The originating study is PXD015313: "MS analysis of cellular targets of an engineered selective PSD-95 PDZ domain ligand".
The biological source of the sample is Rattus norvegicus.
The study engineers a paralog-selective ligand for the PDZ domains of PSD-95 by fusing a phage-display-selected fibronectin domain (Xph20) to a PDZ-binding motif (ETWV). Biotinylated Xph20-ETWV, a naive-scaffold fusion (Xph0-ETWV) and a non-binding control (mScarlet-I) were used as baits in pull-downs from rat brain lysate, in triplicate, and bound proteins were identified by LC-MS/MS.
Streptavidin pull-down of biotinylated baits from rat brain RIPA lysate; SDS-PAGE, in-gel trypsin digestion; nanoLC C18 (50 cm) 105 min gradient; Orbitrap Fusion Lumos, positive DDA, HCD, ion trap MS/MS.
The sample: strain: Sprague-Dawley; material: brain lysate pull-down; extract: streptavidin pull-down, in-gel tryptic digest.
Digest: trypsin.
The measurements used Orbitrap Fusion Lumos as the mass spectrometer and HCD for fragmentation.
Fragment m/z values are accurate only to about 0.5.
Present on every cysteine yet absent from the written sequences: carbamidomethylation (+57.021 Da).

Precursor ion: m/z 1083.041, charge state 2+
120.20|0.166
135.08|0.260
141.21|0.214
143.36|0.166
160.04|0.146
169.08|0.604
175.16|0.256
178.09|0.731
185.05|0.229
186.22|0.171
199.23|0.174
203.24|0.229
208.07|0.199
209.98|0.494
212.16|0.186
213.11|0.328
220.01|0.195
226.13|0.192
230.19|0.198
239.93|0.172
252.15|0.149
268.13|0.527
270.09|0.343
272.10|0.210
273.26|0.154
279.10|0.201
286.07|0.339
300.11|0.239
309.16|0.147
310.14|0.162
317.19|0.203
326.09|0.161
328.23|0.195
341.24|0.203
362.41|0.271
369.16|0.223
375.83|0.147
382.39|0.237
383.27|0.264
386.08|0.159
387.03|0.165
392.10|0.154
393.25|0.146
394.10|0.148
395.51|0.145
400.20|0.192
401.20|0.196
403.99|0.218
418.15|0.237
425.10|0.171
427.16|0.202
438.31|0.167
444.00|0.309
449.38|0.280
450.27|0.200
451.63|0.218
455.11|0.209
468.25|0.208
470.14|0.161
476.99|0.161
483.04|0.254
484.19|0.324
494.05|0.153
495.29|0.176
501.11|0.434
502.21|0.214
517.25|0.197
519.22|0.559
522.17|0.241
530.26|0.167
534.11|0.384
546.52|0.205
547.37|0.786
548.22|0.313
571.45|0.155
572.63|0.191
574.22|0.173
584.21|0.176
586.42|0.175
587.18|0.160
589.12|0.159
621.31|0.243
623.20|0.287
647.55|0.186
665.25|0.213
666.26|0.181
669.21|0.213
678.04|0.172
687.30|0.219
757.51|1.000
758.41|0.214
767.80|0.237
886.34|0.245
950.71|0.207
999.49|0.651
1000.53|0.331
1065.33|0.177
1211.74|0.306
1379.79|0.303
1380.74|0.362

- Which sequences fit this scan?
  1) DSSQTPAVPAPDLEPIPSTSR (0.99)

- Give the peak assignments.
  450.27,y4
547.37,y5 +P
757.51,y7 +PI
999.49,y9 +LE
1211.74,y11 +PD
1379.79,y13 +PA
203.24,b2 +DS
418.15,b4 +SQ
519.22,b5 +T
687.30,b7 +PA
185.05,b2-H2O
272.10,b3-H2O
400.20,b4-H2O
401.20,b4-NH3
175.16,y1 or a2
548.22,y5 iso1
1000.53,y9 iso1

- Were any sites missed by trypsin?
  No missed cleavages.

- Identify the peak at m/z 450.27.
  It is y4 at m/z 450.27: the last 4 residues (STSR), charge 1+.